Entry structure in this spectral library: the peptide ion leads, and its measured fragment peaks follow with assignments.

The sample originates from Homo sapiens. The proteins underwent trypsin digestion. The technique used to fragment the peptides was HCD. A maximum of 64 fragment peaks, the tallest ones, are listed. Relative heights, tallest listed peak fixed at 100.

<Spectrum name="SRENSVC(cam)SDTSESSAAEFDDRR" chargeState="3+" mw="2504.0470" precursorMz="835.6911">
<mz>102.055 112.087 137.116 166.114 175.119 217.083 219.133 223.627 227.115 243.134 331.220 349.233 354.674 446.247 461.261 490.232 507.774 533.747 547.333 577.264 594.245 673.325 691.316 735.826 781.346 784.846 801.008 806.345 816.349 817.343 818.367 820.350 824.345 826.019 829.688 830.017 833.341 891.399 916.862 917.372 962.435 966.410 1010.412 1014.529 1035.415 1049.459 1066.950 1067.451 1087.926 1131.458 1136.485 1165.976 1166.463 1174.981 1210.567 1211.549 1223.486 1352.549 1799.706 2059.830 2060.799 2061.776 2174.854 2175.829</mz>
<intensity>5.29 6.19 4.26 100.00 22.78 2.63 2.47 48.32 8.89 5.49 25.53 5.38 19.92 5.08 2.45 4.27 2.63 4.74 5.60 20.23 4.53 14.34 6.67 49.84 4.07 5.71 4.09 2.54 5.03 4.20 9.23 8.73 5.23 12.91 27.26 47.87 7.90 9.81 7.87 11.20 4.96 5.94 4.37 4.56 34.09 5.95 4.25 7.54 8.86 10.22 9.17 5.64 7.72 9.28 7.66 6.41 4.28 10.07 4.76 8.41 5.39 5.11 11.71 12.55</intensity>
<ann>"E immonium" "R-17 immonium" "" "y2(2+)" "y1" "DT internal" "" "y3(2+)" "b2-17" "" "y2" "" "y5(2+)" "y3" "" "y8(2+)" "" "y9(2+)" "" "y10(2+)" "" "b6" "y5-17" "y13(2+)" "" "" "" "" "" "" "" "y6-17" "" "" "precursor-18(3+)" "precursor-17(3+)" "" "y7-17" "y16(2+)" "" "y8-17" "y17(2+)" "" "" "b9" "y9-17" "y19(2+)" "y19(2+) iso1" "b20(2+)" "y20(2+)" "" "b21(2+)" "" "" "" "" "b11" "b12" "" "b19" "" "" "b20" ""</ann>
</Spectrum>
ID confidence: 0.99

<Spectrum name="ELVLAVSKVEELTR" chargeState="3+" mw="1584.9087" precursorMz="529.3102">
<mz>102.055 110.071 120.081 129.065 129.102 136.075 137.116 143.117 157.133 159.091 159.112 171.112 173.128 175.118 185.128 185.164 187.106 197.128 213.159 215.138 216.133 225.123 243.133 276.164 284.195 296.196 315.200 324.191 342.201 359.239 363.687 389.250 390.726 409.279 437.276 437.752 447.266 481.267 482.277 485.305 490.783 496.298 508.309 518.291 566.320 589.304 595.365 622.862 625.311 647.333 649.330 672.396 726.382 730.363 746.401 763.371 780.448 873.463 874.492 957.477 960.496 961.527 1060.592 1131.638</mz>
<intensity>11.67 16.50 53.12 6.48 63.28 13.67 6.85 28.96 10.31 8.29 11.57 12.95 15.32 16.78 22.19 27.00 9.26 25.78 20.01 78.66 33.45 14.00 48.54 6.26 18.33 13.10 7.68 33.67 12.00 8.33 8.16 12.21 16.31 7.56 11.89 20.25 6.27 60.79 8.03 5.52 7.23 18.21 7.83 19.30 100.00 5.83 8.42 68.95 6.74 51.95 8.66 32.28 7.09 8.24 72.27 5.76 23.44 9.88 20.14 5.82 9.36 47.63 9.29 12.36</intensity>
<ann>"a1" "" "" "" "" "" "" "AV-28 internal" "LA-28 internal" "" "VS-28 internal" "AV internal" "" "y1" "LA internal" "LV-28 internal" "VS internal" "" "LV internal" "a2" "SK internal" "b2-18" "b2" "y2" "VLA internal" "" "VSK internal" "b3-18" "b3" "" "" "y3" "" "" "b4-18" "y7(2+)" "" "y8(2+)" "" "" "" "" "b5-18" "y4" "y10(2+)" "" "" "y11(2+)" "" "y5" "" "y12(2+)" "" "" "y6" "" "" "" "y7" "" "" "y8" "y9" "y10"</ann>
</Spectrum>
ID confidence: 0.99

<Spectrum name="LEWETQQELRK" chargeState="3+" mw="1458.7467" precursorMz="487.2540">
<mz>129.102 147.112 159.091 197.128 201.123 215.139 217.136 243.110 243.133 245.131 288.134 316.128 372.222 400.872 416.298 451.755 496.994 507.273 516.278 545.339 600.317 600.803 609.316 664.828 673.396 673.836 729.376 743.416 801.455 842.458 902.499 1031.533</mz>
<intensity>1.20 1.31 6.42 1.30 3.60 31.15 8.11 1.03 22.68 5.66 1.06 3.36 3.81 4.58 2.09 8.53 1.06 2.51 13.84 2.81 5.25 9.08 100.00 8.11 3.46 29.27 11.80 1.33 1.20 4.76 6.31 1.22</intensity>
<ann>"y1-18" "y1" "W immonium" "" "" "a2" "" "" "b2" "" "EW-28 internal" "EW internal" "" "" "y3" "y7(2+)" "" "y8-18(2+)" "y8(2+)" "y4" "" "y9-17(2+)" "y9(2+)" "y10-18(2+)" "y5" "y10(2+)" "" "" "y6" "" "y7" ""</ann>
</Spectrum>
ID confidence: 0.99

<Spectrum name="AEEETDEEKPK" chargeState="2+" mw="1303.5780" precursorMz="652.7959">
<mz>102.055 129.102 130.086 135.087 137.116 138.054 147.112 155.082 155.127 173.092 201.087 213.086 217.081 224.148 226.155 231.097 240.133 241.081 244.165 245.076 252.179 258.144 259.092 302.133 312.118 330.130 342.129 360.143 372.259 374.118 423.710 431.178 439.147 457.154 459.172 475.168 488.235 497.808 501.304 534.743 543.752 552.756 568.183 576.790 586.201 599.258 604.210 608.277 608.770 617.273 630.349 634.788 635.283 643.788 745.372 819.364 846.420 867.884 868.374 933.326 957.440 975.462 1086.487 1104.509</mz>
<intensity>20.86 22.40 2.57 2.85 36.11 2.47 8.42 18.92 8.20 88.67 100.00 3.29 2.91 2.85 10.28 10.69 5.72 14.71 55.96 6.99 2.30 3.19 24.63 2.39 2.70 26.83 3.22 2.62 20.08 6.23 6.17 3.09 3.00 2.86 3.74 11.29 2.87 2.69 11.60 11.31 30.69 24.54 3.27 2.31 3.84 3.05 3.13 15.16 7.34 9.46 15.03 2.85 6.42 8.53 28.59 2.50 46.63 12.34 7.68 3.42 9.22 36.13 11.68 34.67</intensity>
<ann>"E immonium" "y1-18" "y1-17" "" "" "" "y1" "" "" "a2" "b2" "ET-18 internal" "TD internal" "" "y2-18" "ET internal" "EK-18 internal" "EE-18 internal" "y2" "DE internal" "" "EK internal" "EE internal" "a3" "b3-18" "b3" "EET-18 internal" "EET internal" "y3" "DEE internal" "y7(2+)" "a4" "" "" "b4" "EETD internal" "y8(2+)" "" "y4" "" "y9-18(2+)" "y9(2+)" "" "" "" "" "" "y10-18(2+)" "y10-17(2+)" "y10(2+)" "y5" "" "" "precursor-18(2+)" "y6" "" "y7" "" "" "b8" "" "y8" "y9-18" "y9"</ann>
</Spectrum>
ID confidence: 0.99